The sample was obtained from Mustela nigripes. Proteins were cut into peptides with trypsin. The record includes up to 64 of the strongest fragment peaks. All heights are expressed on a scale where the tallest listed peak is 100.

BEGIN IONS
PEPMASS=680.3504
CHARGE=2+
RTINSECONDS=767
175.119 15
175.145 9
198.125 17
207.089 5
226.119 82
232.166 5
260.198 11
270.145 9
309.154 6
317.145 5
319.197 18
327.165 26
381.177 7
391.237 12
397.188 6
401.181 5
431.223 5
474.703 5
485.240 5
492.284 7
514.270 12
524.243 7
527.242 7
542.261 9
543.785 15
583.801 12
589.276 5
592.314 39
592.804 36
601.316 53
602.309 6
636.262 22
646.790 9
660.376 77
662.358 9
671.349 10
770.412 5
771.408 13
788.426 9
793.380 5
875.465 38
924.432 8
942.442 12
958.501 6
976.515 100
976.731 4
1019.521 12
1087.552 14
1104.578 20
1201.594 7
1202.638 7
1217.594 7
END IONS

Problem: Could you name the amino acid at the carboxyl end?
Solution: Lysine (K)

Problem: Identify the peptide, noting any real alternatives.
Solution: {"ASPQTSQPATMIK": "99%"}

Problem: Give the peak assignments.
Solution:
  198.125 internal-PQ-CO
  226.119 internal-PQ
  260.198 y2
  270.145 internal-PAT
  309.154 internal-PQT-H2O
  317.145 internal-QTS
  327.165 internal-PQT
  391.237 y3
  485.240 b5
  492.284 y4
  514.270 internal-PATMI
  542.261 internal-PQTSQ
  543.785 y10-H2O++
  592.314 y11-H2O++
  592.804 y11-NH3++
  601.316 y11++
  660.376 y6
  671.349 p-H2O++
  771.408 y7-NH3
  788.426 y7
  875.465 y8
  958.501 y9-H2O
  976.515 y9
  1087.552 y10-NH3
  1104.578 y10

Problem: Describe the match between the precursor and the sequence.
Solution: Theory gives m/z 680.3505; the error is then -0.1 ppm.